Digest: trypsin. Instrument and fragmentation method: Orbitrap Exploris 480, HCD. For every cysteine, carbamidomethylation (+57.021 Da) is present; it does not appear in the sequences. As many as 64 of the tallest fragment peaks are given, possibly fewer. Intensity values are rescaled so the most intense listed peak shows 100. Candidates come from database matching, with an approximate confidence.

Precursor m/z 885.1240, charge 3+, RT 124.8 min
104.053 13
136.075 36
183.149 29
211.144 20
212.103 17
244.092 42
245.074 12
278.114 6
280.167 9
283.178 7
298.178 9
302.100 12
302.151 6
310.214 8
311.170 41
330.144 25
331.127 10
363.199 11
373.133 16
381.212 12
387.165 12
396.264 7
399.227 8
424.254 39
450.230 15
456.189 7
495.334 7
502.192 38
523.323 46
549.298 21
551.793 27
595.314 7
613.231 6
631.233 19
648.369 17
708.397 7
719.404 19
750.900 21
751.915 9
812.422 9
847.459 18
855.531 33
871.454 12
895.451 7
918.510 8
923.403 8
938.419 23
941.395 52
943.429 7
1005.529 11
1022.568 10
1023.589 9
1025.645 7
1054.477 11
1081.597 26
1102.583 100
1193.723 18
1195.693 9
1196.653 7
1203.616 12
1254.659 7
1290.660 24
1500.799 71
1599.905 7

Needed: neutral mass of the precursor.
By the relation M = (m/z − 1.00728) × 3, M is 2652.350 Da.

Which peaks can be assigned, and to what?
y(3) at 363.199; y(4) at 450.230; y(5) at 549.298; y(6) at 648.369; y(7) at 719.404; y(8) at 847.459; y(10) at 1005.529; y(11) at 1102.583; y(11)++ at 551.793; y(12) at 1203.616; y(13) at 1290.660; y(15) at 1500.799; y(15)++ at 750.900; b(3) at 330.144; b(4) at 387.165; b(5) at 502.192; b(6) at 631.233; b(9) at 941.395; b(10) at 1054.477; b(6)-H2O at 613.231; a(3) at 302.151; PI-CO internal at 183.149; PI internal at 211.144; PN internal at 212.103; AGD internal at 244.092; DE internal at 245.074; PIS-H2O internal at 280.167; PIS internal at 298.178; GDE internal at 302.100; IVP internal at 310.214; PNV internal at 311.170; AGDE internal at 373.133; PNVI internal at 424.254; PNVIV internal at 523.323

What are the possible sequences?
1. [-17.0265]-QFAGDEPNVIVPISTPSAQAVVSSTR	0.99

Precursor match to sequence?
Error +4.0 ppm vs. calculated m/z 885.1204.